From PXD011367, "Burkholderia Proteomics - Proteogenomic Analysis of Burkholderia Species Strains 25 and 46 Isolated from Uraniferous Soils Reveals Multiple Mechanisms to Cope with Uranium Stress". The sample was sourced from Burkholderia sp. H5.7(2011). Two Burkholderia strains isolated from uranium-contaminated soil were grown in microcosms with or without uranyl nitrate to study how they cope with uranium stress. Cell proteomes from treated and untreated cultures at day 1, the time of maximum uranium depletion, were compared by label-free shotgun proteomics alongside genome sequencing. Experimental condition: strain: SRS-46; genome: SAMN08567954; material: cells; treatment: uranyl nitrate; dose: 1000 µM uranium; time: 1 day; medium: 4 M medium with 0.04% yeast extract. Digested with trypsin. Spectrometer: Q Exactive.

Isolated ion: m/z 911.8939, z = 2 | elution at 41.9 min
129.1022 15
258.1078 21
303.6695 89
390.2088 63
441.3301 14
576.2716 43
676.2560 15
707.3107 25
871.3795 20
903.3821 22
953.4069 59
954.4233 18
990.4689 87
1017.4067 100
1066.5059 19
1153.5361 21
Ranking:
  QESFNSIYM(+15.99)MADSGAR, probability 90%
Mass error: +3.9 ppm; Intensity explained: 55%; Observed mass: 1821.773 Da; Residues the ladder does not order: Q1-E2, S3-I7, Y8-M9, A11-D12, S13-R16
Ions assigned: 258.1078 is b2+, 390.2088 is y4+, 576.2716 is y6+, 676.2560 is b6-NH3+, 707.3107 is y7+, 903.3821 is precursor-NH3++, 953.4069 is y9-CH4SO+, 1017.4067 is y9+